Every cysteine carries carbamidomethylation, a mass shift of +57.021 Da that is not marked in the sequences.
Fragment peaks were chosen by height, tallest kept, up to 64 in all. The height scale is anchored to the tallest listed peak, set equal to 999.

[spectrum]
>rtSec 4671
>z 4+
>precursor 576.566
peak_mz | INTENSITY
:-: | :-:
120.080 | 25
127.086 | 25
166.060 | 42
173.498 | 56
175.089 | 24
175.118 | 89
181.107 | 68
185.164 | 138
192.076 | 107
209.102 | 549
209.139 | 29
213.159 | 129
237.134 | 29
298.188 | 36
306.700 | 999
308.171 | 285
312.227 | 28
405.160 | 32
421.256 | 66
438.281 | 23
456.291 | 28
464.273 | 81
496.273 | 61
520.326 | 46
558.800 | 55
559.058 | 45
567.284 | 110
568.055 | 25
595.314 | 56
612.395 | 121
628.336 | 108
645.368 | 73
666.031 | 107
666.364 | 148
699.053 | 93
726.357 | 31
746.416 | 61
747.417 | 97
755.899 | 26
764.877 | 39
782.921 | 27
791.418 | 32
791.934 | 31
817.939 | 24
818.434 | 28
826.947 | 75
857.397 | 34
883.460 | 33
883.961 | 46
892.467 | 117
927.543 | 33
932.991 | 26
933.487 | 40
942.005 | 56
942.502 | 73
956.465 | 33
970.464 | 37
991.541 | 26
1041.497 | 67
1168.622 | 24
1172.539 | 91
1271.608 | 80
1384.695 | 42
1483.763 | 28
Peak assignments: 175.12 is y_1 +R | 612.40 is y_5 | 306.70 is y_5^2 | 927.54 is y_8 +SID | 464.27 is y_8^2 | 755.90 is y_13^2 | 791.42 is y_14^2 +A | 826.95 is y_15^2 +A | 892.47 is y_16^2 +M | 595.31 is y_16^3 | 942.01 is y_17^2 +V | 628.34 is y_17^3 | 666.03 is y_18^3 +I | 699.05 is y_19^3 +V | 209.10 is b_2 +AH | 308.17 is b_3 +V | 421.26 is b_4 +I | 520.33 is b_5 +V | 298.19 is y_5-NH3^2 | 782.92 is y_14-NH3^2 | 817.94 is y_15-H2O^2 | 818.43 is y_15-NH3^2 | 883.46 is y_16-H2O^2 | 883.96 is y_16-NH3^2 | 932.99 is y_17-H2O^2 | 933.49 is y_17-NH3^2 | 181.11 is a_2 | 185.16 is internal VI-CO | 209.14 is internal HV-CO | 213.16 is internal VI | 237.13 is internal HV | 312.23 is internal VIV | 438.28 is internal PALR | 666.36 is y_18^3+i | 942.50 is y_17^2+i
Best hit: AHVIVMAATNRPN[+0.9840]SIDPALRR
Posterior probability: 60%
Runners-up: AHVIVMAATN[+0.9840]RPNSIDPALRR (35%)

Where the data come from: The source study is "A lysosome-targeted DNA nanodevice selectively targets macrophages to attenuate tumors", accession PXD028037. Sampled organism(s): Mus musculus. The enzyme used for digestion was trypsin. MS2 spectra: HCD, acquired on Orbitrap Fusion Lumos.